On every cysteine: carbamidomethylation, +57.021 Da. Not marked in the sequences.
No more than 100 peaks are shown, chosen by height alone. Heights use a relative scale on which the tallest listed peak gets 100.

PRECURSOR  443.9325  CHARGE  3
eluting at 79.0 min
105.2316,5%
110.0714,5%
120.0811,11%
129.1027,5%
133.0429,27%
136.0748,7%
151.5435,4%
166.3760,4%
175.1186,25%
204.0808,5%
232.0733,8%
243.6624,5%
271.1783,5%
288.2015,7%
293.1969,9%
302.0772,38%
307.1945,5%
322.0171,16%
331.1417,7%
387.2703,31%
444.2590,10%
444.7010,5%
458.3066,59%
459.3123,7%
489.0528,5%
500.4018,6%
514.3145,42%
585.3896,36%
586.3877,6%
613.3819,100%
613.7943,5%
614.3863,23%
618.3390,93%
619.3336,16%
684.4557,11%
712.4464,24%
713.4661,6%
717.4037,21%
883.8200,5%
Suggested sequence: IRPFVVCAVLR
Probability: 99%
Could also be: none
Molecular formula: C61H104N18O13S
Calculated monoisotopic mass: 1328.7751 Da
Matched intensity: 78%
Observed mass: 1328.776 Da
Order not shown by the fragments: I1-F4
Assignments: 175.1186 y1, 288.2015 y2, 387.2703 y3, 458.3066 y4, 618.3390 y5, 717.4037 y6, 514.3145 b4, 613.3819 b5, 307.1945 b5²⁺, 712.4464 b6, 271.1783 y2-NH3, 585.3896 a5, 684.4557 a6, 204.0808 internal CA-CO, 232.0733 internal CA, 331.1417 internal VCA, 120.0811 F immonium, 133.0429 C(cam) immonium, 459.3123 y4 M+1, 586.3877 a5 M+1, 614.3863 b5 M+1

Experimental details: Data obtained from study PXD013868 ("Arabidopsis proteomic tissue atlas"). The sample was sourced from Arabidopsis thaliana. Sample details: strain: Columbia-0; genotype: wild type. Proteins were digested with trypsin. Instrument: Q Exactive HF; fragmentation: HCD.